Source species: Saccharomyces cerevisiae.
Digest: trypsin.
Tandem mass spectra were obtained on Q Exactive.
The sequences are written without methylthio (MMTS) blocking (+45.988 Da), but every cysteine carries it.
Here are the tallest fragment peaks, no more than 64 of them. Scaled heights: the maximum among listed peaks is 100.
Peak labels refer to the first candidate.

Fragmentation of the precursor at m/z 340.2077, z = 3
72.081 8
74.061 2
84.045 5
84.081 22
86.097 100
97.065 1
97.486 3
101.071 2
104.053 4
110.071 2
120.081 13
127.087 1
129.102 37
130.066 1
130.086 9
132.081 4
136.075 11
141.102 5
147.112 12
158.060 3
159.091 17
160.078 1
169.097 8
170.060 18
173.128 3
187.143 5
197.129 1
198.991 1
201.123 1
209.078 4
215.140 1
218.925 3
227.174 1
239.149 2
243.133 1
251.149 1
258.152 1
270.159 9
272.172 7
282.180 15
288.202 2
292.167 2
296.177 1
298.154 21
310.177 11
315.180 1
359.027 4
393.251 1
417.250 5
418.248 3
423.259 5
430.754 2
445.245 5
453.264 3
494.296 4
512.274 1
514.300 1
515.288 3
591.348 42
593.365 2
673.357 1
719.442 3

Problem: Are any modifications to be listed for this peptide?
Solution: None.

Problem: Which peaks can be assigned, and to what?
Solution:
147.112 → y1+ +K
74.061 → y1++
310.177 → y2+ +Y
423.259 → y3+ +L
494.296 → y4+ +A
591.348 → y5+ +P
296.177 → y5++
719.442 → y6+ +K
453.264 → y7++ +W
129.102 → y1-H2O+
130.086 → y1-NH3+
272.172 → a2+
141.102 → int(PA-CO)
169.097 → int(PA)
282.180 → int(PAL)
315.180 → int(WK)
445.245 → int(PALY)
84.081 → imm. K-NH3
86.097 → imm. L/I
136.075 → imm. Y
159.091 → imm. W

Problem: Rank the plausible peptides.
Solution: IWKPALYK
Conf.: very strong

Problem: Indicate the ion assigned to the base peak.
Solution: The m/z 86.097 peak is imm. L/I, meaning the immonium ion of leucine or isoleucine.

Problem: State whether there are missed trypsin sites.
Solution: Missed sites: 0.

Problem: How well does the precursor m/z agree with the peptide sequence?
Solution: That is an error of +0.1 ppm, since the calculated m/z is 340.2077.